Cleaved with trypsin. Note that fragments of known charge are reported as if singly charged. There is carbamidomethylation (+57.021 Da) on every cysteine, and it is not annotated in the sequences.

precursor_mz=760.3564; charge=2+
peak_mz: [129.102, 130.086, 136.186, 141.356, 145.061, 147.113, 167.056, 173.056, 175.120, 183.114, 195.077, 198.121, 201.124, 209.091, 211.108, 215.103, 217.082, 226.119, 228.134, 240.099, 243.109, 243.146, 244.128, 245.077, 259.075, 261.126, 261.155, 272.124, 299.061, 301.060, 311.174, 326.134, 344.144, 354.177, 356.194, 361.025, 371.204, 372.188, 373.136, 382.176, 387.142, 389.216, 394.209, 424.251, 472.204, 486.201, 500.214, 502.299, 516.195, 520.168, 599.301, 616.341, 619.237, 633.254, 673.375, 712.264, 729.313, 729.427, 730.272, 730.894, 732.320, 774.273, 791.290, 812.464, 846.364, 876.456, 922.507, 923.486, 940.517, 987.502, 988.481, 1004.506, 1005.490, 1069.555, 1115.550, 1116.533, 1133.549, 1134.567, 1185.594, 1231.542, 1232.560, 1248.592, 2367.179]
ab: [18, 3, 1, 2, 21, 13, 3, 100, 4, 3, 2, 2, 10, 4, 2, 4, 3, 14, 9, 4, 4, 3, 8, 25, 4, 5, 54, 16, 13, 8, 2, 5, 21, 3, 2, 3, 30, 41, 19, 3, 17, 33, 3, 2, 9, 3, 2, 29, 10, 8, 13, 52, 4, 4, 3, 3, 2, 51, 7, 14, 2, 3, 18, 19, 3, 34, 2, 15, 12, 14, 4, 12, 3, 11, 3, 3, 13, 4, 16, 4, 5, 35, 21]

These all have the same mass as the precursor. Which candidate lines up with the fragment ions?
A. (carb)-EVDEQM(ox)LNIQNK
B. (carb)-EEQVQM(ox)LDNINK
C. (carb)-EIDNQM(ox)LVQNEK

Result: A, (carb)-EVDEQM(ox)LNIQNK. How many b and y ions match? 13 for A, 3 for B and 3 for C.

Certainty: probable, 90%
Interpreted peaks: 129.10 is y1-18 | 130.09 is y1-17 | 145.06 is a1 | 147.11 is y1 | 173.06 is b1 | 215.10 is int(VD) | 217.08 is int(DE-28) | 228.13 is int(LN) | 243.11 is int(QN) | 243.15 is y2-18 | 244.13 is a2 | 245.08 is int(DE) | 261.13 is int(M(ox)L) | 261.16 is y2 | 272.12 is b2 | 326.13 is int(VDE-18) | 344.14 is int(VDE) | 356.19 is int(NIQ) | 371.20 is y3-18 | 372.19 is y3-17 | 373.14 is int(DEQ) | 389.22 is y3 | 472.20 is int(VDEQ) | 502.30 is y4 | 516.20 is b4 | 520.17 is int(DEQM(ox)) | 616.34 is y5 | 729.43 is y6 | 791.29 is b6 | 812.46 is y7-64 | 876.46 is y7 | 940.52 is y8-64 | 987.50 is y8-17 | 1115.55 is y9-18 | 1116.53 is y9-17 | 1133.55 is y9 | 1248.59 is y10